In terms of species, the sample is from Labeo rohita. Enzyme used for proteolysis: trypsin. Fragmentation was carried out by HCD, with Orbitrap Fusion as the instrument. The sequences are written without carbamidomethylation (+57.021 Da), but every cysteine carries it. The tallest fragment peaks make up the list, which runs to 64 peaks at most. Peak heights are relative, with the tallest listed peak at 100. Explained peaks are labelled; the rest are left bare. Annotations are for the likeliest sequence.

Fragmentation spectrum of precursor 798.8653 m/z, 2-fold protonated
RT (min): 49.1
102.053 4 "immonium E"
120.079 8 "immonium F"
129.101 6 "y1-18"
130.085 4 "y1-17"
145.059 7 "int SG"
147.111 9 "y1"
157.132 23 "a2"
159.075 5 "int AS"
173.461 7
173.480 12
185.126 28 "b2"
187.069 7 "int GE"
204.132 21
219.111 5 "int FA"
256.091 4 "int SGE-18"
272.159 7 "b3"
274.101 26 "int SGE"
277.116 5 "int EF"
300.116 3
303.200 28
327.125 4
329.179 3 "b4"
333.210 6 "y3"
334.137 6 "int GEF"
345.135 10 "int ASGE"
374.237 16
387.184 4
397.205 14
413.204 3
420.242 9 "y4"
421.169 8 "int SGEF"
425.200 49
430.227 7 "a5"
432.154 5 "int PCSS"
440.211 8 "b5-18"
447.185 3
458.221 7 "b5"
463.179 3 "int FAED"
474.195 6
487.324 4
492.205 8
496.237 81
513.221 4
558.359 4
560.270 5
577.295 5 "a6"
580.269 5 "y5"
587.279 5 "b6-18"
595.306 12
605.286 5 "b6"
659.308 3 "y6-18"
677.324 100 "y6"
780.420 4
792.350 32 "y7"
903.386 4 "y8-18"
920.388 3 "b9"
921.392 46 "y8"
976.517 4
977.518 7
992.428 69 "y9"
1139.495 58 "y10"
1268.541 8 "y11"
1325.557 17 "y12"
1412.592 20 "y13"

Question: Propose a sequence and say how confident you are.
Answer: LASGEFAEDPCSSVK (99%)

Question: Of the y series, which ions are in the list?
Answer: y1, y3, y4, y5, y6, y7, y8, y9, y10, y11, y12 and y13.